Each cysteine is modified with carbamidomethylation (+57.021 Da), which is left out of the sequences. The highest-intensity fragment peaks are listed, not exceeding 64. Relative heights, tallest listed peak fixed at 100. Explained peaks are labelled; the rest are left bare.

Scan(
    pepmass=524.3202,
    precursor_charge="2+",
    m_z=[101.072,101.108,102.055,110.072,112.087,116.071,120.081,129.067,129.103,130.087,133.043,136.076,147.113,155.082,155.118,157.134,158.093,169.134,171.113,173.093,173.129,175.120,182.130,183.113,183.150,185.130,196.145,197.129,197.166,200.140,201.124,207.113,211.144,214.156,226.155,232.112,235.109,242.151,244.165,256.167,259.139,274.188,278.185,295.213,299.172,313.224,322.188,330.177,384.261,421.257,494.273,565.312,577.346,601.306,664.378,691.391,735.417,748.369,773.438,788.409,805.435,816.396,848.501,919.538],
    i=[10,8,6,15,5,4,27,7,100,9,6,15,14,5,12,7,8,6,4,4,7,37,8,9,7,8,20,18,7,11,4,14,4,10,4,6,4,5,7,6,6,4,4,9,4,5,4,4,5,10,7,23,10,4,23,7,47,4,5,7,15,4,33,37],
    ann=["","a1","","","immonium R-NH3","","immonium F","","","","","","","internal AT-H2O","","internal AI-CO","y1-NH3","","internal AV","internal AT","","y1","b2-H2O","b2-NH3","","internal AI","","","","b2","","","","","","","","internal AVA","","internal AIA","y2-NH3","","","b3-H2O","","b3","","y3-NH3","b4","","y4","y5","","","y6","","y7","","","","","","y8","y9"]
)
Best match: KAIAVAFATR (confidence 0.99)
Modified residues: none
Molecular formula: C48H82N14O12
Theoretical neutral mass: 1046.6237 Da
Precursor error: +2.1 ppm
Intensity explained: 47%
Cleavages seen: 7 of 9
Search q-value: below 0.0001
Source protein: Mannose-1-phosphate guanyltransferase (NCU02414, Q7S4E5)
Taxon: Neurospora crassa

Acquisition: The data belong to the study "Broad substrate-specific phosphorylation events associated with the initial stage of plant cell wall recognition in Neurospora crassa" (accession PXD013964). The specimen is from Neurospora crassa. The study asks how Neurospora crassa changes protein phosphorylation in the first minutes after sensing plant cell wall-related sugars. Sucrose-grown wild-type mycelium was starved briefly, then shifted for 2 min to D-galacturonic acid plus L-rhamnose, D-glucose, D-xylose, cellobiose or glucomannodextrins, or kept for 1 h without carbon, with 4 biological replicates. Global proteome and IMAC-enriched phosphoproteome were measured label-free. Protease: trypsin. Spectra were acquired on Q Exactive.